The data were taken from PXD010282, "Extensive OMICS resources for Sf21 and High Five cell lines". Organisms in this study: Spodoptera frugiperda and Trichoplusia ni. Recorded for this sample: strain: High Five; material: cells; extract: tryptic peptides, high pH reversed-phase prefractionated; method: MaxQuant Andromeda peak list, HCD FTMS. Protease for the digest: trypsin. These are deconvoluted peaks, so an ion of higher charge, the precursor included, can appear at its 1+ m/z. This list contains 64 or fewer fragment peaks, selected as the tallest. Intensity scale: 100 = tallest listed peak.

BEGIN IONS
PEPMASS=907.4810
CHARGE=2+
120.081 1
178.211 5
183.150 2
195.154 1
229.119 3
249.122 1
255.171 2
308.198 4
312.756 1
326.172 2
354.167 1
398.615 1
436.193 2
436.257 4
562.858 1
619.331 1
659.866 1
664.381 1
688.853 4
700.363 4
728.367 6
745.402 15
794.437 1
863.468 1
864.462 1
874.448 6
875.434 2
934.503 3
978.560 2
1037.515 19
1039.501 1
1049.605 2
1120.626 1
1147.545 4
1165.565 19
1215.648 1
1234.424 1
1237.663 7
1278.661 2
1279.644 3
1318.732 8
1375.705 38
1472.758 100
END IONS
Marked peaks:
| m/z | ion |
|---|---|
| 436.193 | y3 |
| 745.402 | y6 |
| 874.448 | y7 |
| 1037.515 | y8 |
| 1165.565 | y9 |
| 1278.661 | y10 |
| 1375.705 | y11 |
| 1472.758 | y12 |
| 229.119 | b2 |
| 728.367 | y6-NH3 |
| 1147.545 | y9-H2O |
| 308.198 | internal LPP |
| 326.172 | internal DLP |
| 436.257 | internal PPIQ |
ID: LDLPPIQYEPVLC(+57.02)TR, confident
Calculated monoisotopic mass: 1812.9444 Da; Precursor error: +1.7 ppm; Matched intensity: 78%; Bonds covered: 9 of 14; Species: Trichoplusia ni; Neutral mass: 1812.947 Da